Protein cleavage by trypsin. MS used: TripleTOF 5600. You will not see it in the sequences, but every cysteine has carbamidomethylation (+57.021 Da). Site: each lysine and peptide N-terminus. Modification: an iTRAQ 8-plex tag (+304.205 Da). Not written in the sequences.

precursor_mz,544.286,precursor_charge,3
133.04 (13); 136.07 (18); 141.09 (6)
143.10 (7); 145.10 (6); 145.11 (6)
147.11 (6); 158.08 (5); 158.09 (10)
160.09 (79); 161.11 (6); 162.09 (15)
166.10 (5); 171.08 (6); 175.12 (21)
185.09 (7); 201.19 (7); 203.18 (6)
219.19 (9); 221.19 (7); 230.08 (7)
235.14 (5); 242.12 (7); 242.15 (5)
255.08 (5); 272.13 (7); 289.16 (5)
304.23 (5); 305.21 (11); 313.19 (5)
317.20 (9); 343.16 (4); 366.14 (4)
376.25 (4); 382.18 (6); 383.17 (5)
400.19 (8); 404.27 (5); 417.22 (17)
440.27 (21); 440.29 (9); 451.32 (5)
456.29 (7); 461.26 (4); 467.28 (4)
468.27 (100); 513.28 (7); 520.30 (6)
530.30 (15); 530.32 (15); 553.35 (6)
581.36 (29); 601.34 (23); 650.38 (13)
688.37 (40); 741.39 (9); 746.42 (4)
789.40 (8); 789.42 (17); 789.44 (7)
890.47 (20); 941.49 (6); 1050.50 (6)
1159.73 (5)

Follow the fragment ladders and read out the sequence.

Converting the precursor at m/z 544.286 (3+) to neutral mass gives 1629.836 Da.

y ladder, starting at 19.018 for water plus a proton, read from the C-terminus:
y1 175.12: +156.10 = R
y2 289.16: +114.04 = N
y3 417.22: +128.06 = Q
y4 530.30: +113.08 = L/I
y5 601.34: +71.04 = A
y6 688.37: +87.03 = S
y7 789.42: +101.05 = T
y8 890.47: +101.05 = T
y9 1050.50: +160.03 = C(+57.02)
Last y ion to whole peptide (MH+): 580.34 = a mass that would fit L/I + Y, after taking off the terminal +304.21

b series from the N-terminal end, starting value H+ (1.007):
b1 468.27: +467.26 = Y with the terminal +304.21
b2 581.36: +113.09 = L/I
b3 741.39: +160.03 = C(+57.02)

We match the spectrum to YICTTSAIQNR, calculated mass 1629.845 Da. Note that the steps do not separate L from I.

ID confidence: 99%
Fragment ions:
immonium Y: 136.07
y1-NH3: 158.09
y1: 175.12
y2-NH3: 272.13
y2: 289.16
tag ion: 305.21
internal AIQ: 313.19
y3-NH3: 400.19
y3: 417.22
a1: 440.27
b1: 468.27
y4-NH3: 513.28
y4: 530.30
a2: 553.35
b2: 581.36
y5: 601.34
y6: 688.37
b3: 741.39
y7: 789.42
y8: 890.47
y9: 1050.50